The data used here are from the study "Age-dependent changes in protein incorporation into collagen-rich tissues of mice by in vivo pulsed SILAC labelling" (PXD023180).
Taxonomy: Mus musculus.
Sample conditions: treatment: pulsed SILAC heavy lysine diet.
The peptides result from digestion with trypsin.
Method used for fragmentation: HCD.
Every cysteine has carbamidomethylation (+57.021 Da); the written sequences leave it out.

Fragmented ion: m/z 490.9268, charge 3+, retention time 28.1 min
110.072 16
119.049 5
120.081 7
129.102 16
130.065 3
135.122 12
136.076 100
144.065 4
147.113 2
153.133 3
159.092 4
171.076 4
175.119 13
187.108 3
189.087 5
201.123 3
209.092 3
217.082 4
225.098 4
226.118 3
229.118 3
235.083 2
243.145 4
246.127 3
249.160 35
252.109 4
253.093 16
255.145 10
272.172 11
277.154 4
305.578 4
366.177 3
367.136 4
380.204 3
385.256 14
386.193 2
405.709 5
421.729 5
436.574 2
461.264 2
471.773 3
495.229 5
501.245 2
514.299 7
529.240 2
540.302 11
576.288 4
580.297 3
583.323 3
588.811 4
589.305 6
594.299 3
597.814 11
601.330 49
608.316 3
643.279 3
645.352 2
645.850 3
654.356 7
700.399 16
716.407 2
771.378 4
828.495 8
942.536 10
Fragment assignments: 175.12 (y(1)), 272.17 (y(2)), 385.26 (y(3)), 514.30 (y(4)), 601.33 (y(5)), 700.40 (y(6)), 828.50 (y(7)), 942.54 (y(8)), 471.77 (y(8)^2+), 540.30 (y(9)^2+), 597.81 (y(10)^2+), 654.36 (y(11)^2+), 436.57 (y(11)^3+), 277.15 (b(2)), 529.24 (b(4)), 643.28 (b(5)), 771.38 (b(6)), 386.19 (b(6)^2+), 255.15 (y(2)-NH3), 583.32 (y(5)-H2O), 588.81 (y(10)-H2O^2+), 589.31 (y(10)-NH3^2+), 645.35 (y(11)-H2O^2+), 645.85 (y(11)-NH3^2+), 249.16 (a(2)), 501.25 (a(4)), 187.11 (int VS), 189.09 (int SE-CO), 201.12 (int LD-CO), 217.08 (int SE), 225.10 (int DH-CO), 229.12 (int LD), 243.15 (int NK), 252.11 (int HN), 253.09 (int DH), 366.18 (int LDH), 367.14 (int DHN), 380.20 (int HNK), 495.23 (int DHNK), 110.07 (immonium H), 136.08 (immonium Y)
Peptide: YLDHNKVSELPR
Match confidence: 99%
Alternatives: none
Molecular formula: C65H103N19O20 | Calculated monoisotopic mass: 1469.7627 Da | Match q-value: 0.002 | Protein: Chondroadherin (Chad, O55226) | Protein positions: 128-139 | Precursor neutral mass: 1469.759 Da | Specificity: one end was not made by the enzyme